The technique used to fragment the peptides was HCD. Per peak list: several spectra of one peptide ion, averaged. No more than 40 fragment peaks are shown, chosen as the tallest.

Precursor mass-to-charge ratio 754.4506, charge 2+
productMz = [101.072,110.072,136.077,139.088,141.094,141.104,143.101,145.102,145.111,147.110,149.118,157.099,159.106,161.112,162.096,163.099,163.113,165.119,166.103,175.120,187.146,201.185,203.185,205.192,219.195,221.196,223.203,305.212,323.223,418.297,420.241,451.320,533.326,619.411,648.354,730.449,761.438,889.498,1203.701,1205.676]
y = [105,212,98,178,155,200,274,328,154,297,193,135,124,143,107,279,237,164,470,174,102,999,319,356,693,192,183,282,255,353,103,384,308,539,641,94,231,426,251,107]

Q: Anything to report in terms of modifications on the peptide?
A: Yes. Modification(s): an iTRAQ 8-plex tag on the N-terminus and an iTRAQ 8-plex tag on K8.

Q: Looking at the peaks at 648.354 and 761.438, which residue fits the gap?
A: The gap amounts to 113.084; the matching residue is leucine or isoleucine (L/I) at residue mass 113.084.

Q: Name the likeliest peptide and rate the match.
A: [+304.2054]-LDDIQPAK[+304.2054], 0.99

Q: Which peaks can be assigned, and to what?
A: immonium Q (101.072) | tag ion (305.212) | b1 (418.297) | y1 (451.320) | b2 (533.326) | y3 (619.411) | b3 (648.354) | y4-NH3 (730.449) | b4 (761.438) | b5 (889.498)

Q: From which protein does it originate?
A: Periplasmic chaperone PpiD (ppiD, P0ADY1), residues 353 to 360.

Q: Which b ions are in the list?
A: b1, b2, b3, b4 and b5.